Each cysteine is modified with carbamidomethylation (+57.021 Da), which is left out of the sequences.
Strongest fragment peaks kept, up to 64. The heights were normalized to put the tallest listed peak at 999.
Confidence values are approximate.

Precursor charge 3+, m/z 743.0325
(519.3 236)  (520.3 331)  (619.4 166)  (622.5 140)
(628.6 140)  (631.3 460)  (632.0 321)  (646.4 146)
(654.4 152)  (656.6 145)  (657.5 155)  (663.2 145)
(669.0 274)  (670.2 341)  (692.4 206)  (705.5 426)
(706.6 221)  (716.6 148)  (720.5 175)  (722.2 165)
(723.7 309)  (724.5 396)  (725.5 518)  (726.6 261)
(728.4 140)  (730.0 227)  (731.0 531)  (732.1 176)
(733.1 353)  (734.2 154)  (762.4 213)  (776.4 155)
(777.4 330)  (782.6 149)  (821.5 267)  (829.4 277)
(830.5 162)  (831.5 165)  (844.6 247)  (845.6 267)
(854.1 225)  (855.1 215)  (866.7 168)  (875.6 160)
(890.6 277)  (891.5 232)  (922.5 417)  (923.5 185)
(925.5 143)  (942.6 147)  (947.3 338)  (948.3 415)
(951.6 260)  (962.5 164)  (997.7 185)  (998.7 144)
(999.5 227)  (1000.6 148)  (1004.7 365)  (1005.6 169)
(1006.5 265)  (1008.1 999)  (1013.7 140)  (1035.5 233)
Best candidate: VLLDEHQLSWDDAWAITSK
How sure: possible
Lower-ranked matches: VLIDEHQLSWDDAWAITSK, possible
Mass alone cannot separate the I and L versions.
Measured neutral mass: 2226.076 Da
Marked peaks for the first candidate:
(519.3 236) [y5]  (520.3 331) [?]  (619.4 166) [?]  (622.5 140) [?]
(628.6 140) [?]  (631.3 460) [?]  (632.0 321) [?]  (646.4 146) [?]
(654.4 152) [?]  (656.6 145) [?]  (657.5 155) [?]  (663.2 145) [?]
(669.0 274) [b11++]  (670.2 341) [?]  (692.4 206) [?]  (705.5 426) [y6]
(706.6 221) [y6 M+1]  (716.6 148) [?]  (720.5 175) [?]  (722.2 165) [?]
(723.7 309) [?]  (724.5 396) [?]  (725.5 518) [?]  (726.6 261) [?]
(728.4 140) [?]  (730.0 227) [?]  (731.0 531) [?]  (732.1 176) [?]
(733.1 353) [?]  (734.2 154) [?]  (762.4 213) [?]  (776.4 155) [y7]
(777.4 330) [?]  (782.6 149) [?]  (821.5 267) [?]  (829.4 277) [y14++]
(830.5 162) [?]  (831.5 165) [?]  (844.6 247) [?]  (845.6 267) [?]
(854.1 225) [?]  (855.1 215) [?]  (866.7 168) [?]  (875.6 160) [?]
(890.6 277) [b15++]  (891.5 232) [?]  (922.5 417) [?]  (923.5 185) [?]
(925.5 143) [?]  (942.6 147) [?]  (947.3 338) [b16++]  (948.3 415) [?]
(951.6 260) [y16++]  (962.5 164) [?]  (997.7 185) [b17++]  (998.7 144) [?]
(999.5 227) [?]  (1000.6 148) [?]  (1004.7 365) [?]  (1005.6 169) [?]
(1006.5 265) [y9]  (1008.1 999) [y17++]  (1013.7 140) [?]  (1035.5 233) [b9]

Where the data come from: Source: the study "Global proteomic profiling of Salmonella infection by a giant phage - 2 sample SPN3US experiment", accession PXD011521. For digestion, trypsin was used. MS/MS acquired on LTQ Orbitrap Velos. Fragment masses are of low resolution, good to about 0.5 m/z.